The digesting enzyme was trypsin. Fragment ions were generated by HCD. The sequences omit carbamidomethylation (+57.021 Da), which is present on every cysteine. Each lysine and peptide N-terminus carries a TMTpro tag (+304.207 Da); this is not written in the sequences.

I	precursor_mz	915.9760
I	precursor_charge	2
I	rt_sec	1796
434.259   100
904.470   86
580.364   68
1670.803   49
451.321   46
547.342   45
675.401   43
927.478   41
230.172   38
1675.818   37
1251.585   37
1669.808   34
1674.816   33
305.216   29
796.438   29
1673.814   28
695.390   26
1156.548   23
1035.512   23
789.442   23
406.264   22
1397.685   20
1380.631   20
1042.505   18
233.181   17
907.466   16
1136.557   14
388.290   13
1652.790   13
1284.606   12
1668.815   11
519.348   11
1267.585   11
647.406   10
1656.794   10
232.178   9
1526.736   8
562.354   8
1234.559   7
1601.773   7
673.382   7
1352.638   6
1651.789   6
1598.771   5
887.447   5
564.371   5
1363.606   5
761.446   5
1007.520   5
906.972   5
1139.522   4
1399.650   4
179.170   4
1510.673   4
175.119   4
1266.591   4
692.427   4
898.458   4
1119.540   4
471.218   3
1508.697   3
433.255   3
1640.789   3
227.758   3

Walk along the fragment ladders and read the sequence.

The neutral mass of the precursor (m/z 915.9760, 2+) is 1829.937 Da.

y ions, from the C-terminus, starting at water plus a proton (19.018):
y1 451.321: +432.303 = K(+304.21)
y2 580.364: +129.043 = E
y3 695.390: +115.026 = D
y4 796.438: +101.048 = T
y5 927.478: +131.040 = M
y6 1042.505: +115.027 = D
y7 1156.548: +114.043 = N
y8 1284.606: +128.058 = Q
y9 1397.685: +113.079 = L/I
The gap from the last y ion to the whole peptide (MH+) is 433.26, which corresponds to E with the terminal +304.21

b series, reading in from the N-terminus, initial value a proton (1.007):
b1 434.259: +433.252 = E with the terminal +304.21
b2 547.342: +113.083 = L/I
b3 675.401: +128.059 = Q
b4 789.442: +114.041 = N
b5 904.470: +115.028 = D
b6 1035.512: +131.042 = M
b7 1136.557: +101.045 = T
b8 1251.585: +115.028 = D
b9 1380.631: +129.046 = E
The last b ion falls 432.30 short of MH+ minus water, which corresponds to K(+304.21)

ELQNDMTDEK is the matched peptide, and its calculated mass is 1829.933 Da. The masses do not tell L from I, so that choice is not read from the ladders.

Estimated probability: 99%
Interpreted peaks: 451.321 = y1, 580.364 = y2, 695.390 = y3, 796.438 = y4, 927.478 = y5, 1042.505 = y6, 1156.548 = y7, 1284.606 = y8, 1397.685 = y9, 434.259 = b1, 547.342 = b2, 675.401 = b3, 789.442 = b4, 904.470 = b5, 1035.512 = b6, 1136.557 = b7, 1251.585 = b8, 1380.631 = b9, 562.354 = y2-H2O, 1139.522 = y7-NH3, 1266.591 = y8-H2O, 1267.585 = y8-NH3, 887.447 = b5-NH3, 1119.540 = b7-NH3, 1234.559 = b8-NH3, 1363.606 = b9-NH3, 406.264 = a1, 519.348 = a2, 647.406 = a3, 761.446 = a4, 1007.520 = a6, 1352.638 = a9, 906.972 = precursor-H2O^2+, 907.466 = precursor-NH3^2+, 471.218 = LQND internal, 305.216 = tag ion